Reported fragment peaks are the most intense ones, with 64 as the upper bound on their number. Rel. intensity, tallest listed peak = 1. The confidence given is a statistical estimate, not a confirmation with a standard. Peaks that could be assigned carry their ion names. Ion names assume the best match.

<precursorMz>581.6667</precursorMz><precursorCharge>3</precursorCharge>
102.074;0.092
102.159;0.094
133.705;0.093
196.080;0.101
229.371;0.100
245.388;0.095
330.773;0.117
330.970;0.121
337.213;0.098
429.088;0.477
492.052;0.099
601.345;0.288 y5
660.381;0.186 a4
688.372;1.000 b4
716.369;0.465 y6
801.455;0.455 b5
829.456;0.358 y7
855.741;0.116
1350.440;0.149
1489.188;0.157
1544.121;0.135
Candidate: [+229.1629]-SLEELLLDANQLR
ID confidence: 0.90
PTMs: a TMT 6/10/11-plex tag on the N-terminus
Formula: C73[13C]4H132N19[15N]O25
Calculated mass: 1741.9777 Da
Precursor error: +0.3 ppm
Bonds covered: 5 of 12

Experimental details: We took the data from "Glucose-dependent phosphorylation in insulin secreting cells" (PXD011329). Sampled organism(s): Rattus norvegicus. Conditions of this sample: strain: INS-1E; material: cell lysate; medium: Krebs-Ringer bicarbonate HEPES buffer; multiplexed conditions: high glucose 16.7 mM and low glucose 2.5 mM at 5, 30 and 60 min. Proteins were proteolysed with trypsin. The mass spectrometer used for acquisition was LTQ Orbitrap Elite.